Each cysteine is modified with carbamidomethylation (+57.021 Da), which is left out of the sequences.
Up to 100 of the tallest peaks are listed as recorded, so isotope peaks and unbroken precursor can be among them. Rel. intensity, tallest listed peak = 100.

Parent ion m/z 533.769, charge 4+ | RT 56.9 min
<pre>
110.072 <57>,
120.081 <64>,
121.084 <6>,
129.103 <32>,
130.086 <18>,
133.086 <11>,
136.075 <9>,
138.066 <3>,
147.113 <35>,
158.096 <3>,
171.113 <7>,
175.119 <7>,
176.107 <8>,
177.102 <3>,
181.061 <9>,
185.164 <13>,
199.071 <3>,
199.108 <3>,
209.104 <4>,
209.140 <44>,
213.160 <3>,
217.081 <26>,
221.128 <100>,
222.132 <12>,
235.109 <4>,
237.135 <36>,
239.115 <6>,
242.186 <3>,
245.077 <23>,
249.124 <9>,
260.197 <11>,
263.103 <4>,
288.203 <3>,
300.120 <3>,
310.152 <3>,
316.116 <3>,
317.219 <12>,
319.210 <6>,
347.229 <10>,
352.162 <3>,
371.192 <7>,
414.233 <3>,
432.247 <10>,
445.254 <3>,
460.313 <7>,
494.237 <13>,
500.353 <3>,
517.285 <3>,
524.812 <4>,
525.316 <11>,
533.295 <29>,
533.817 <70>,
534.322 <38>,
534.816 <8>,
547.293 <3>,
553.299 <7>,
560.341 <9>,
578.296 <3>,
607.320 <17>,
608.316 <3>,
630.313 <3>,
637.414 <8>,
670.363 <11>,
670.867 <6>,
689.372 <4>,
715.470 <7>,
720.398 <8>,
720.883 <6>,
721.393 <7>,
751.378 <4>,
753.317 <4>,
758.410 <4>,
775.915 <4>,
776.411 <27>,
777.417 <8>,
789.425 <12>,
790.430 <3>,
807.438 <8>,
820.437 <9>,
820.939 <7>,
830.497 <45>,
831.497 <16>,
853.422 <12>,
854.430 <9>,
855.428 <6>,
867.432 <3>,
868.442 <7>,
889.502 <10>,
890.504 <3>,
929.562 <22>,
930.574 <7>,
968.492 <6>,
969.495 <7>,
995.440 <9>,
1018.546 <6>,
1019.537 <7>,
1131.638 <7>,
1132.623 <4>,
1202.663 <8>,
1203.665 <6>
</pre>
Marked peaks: 147.11 = y1; 260.20 = y2; 317.22 = y3; 432.25 = y4; 560.34 = y5; 776.41 = y7; 889.50 = y8; 445.25 = y8++; 1018.55 = y9; 1131.64 = y10; 1202.66 = y11; 670.36 = y12++; 720.88 = y13++; 820.44 = y15++; 547.29 = y15+++; 249.12 = b2; 129.10 = y1-H2O; 130.09 = y1-NH3; 242.19 = y2-H2O; 414.23 = y4-H2O; 758.41 = y7-H2O; 775.92 = y14-H2O++; 221.13 = a2; 171.11 = int. GL; 199.07 = int. SE-H2O; 209.10 = int. HA; 217.08 = int. SE; 235.11 = int. FD-CO; 239.12 = int. TH; 245.08 = int. DE; 263.10 = int. FD; 310.15 = int. THA; 316.12 = int. DEA; 110.07 = imm(H); 120.08 = imm(F); 121.08 = imm(F) 13C; 222.13 = a2 13C; 670.87 = y12++ 13C; 777.42 = y7 13C; 820.94 = y15++ 13C; 890.50 = y8 13C; 1203.67 = y11 13C
Likeliest peptide: TFDEAQTHALELSEKDGLK
Confidence: secure
Modifications: none | Calculated monoisotopic mass: 2131.0433 Da | Intensity explained: 48% | Backbone bonds with an ion: 14 of 18 | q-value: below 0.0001 | Measured neutral mass: 2131.047 Da | Residues whose order the peaks leave open: T1-F2, D3-E4, A5-Q6, S13-E14

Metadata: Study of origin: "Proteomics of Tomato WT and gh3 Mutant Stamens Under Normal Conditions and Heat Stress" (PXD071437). Organism(s): Solanum lycopersicum. Stamens ground, lysed in SDT buffer, FASP tryptic digestion, nano-UPLC coupled to Q Exactive Plus orbitrap mass spectrometer. Sample conditions: strain: Micro-Tom; material: stamens from 10 mm floral buds. Protein digestion was performed with trypsin.